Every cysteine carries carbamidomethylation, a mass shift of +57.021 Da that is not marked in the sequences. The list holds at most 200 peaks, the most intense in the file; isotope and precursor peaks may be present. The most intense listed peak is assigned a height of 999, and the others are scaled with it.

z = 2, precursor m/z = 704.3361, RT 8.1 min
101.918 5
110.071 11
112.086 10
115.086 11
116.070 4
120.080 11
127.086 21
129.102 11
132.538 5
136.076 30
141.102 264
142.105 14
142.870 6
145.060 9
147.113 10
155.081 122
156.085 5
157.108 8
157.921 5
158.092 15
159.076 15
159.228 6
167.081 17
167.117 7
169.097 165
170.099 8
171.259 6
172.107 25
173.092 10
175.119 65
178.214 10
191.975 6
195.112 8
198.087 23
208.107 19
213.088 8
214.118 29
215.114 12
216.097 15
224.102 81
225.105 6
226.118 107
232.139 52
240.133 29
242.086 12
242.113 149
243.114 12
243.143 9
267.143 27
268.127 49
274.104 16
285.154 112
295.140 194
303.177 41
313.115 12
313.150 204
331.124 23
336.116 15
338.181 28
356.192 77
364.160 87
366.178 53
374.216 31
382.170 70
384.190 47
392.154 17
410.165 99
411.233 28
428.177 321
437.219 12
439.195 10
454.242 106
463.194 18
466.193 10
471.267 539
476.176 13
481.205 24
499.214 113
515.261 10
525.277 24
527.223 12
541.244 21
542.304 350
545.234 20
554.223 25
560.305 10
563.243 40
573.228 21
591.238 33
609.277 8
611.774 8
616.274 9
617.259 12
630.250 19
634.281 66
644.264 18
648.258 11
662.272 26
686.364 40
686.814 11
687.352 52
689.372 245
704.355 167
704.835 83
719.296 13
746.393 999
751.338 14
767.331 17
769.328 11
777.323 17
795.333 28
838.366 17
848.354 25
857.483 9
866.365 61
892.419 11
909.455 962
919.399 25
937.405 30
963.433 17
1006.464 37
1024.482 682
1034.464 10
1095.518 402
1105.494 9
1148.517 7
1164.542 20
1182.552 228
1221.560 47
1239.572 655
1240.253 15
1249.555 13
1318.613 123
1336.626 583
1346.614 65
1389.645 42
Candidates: {"APGSADYGFAPAAGR": "secure, 99%"}
PTMs: none
Theoretical neutral mass: 1406.6579 Da
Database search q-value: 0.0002
Order not shown by the fragments: none
Ions assigned:
746.393 → y8
909.455 → y9
1024.482 → y10
1239.572 → y13
1336.626 → y14
471.267 → y5
1095.518 → y11
542.304 → y6
428.177 → internal PGSAD
141.102 → a2
689.372 → y7
1182.552 → y12
313.150 → b4
295.140 → b4-H2O
169.097 → b2
242.113 → internal PGS
1318.613 → y14-H2O
155.081 → internal PG
499.214 → b6
285.154 → a4
226.118 → b3
454.242 → y5-NH3
224.102 → internal PGS-H2O
356.192 → a5
634.281 → a7
175.119 → y1
866.365 → b9
366.178 → b5-H2O
232.139 → y2
1221.560 → y13-H2O
384.190 → b5
303.177 → y3
1006.464 → y10-H2O
591.238 → internal PGSADY
374.216 → y4
136.076 → imm. Y
937.405 → b10
240.133 → internal APA
662.272 → b7
848.354 → b9-H2O
919.399 → b10-H2O
481.205 → b6-H2O
525.277 → y6-NH3
331.124 → internal GSAD
198.087 → internal GSA-H2O
127.086 → internal PG-CO
1164.542 → y12-H2O
208.107 → b3-H2O
644.264 → b7-H2O
838.366 → a9
274.104 → internal SAD
158.092 → y1-NH3
216.097 → internal GSA
159.076 → internal SA
336.116 → internal DYG
142.105 → a2 isotope
719.296 → b8
215.114 → y2-NH3
243.114 → internal PGS isotope
120.080 → imm. F
439.195 → internal YGFA
1034.464 → b11
112.086 → imm. R-NH3
145.060 → internal GS
1105.494 → b12
170.099 → b2 isotope
611.774 → y13-NH3++
157.108 → y1-H2O
225.105 → internal PGS-H2O isotope
156.085 → internal PG isotope

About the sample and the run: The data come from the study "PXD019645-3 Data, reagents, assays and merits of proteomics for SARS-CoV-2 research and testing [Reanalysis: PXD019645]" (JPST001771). Recorded for this sample: material: cells. Protease for the digest: trypsin. Spectrometer: Orbitrap Fusion Lumos.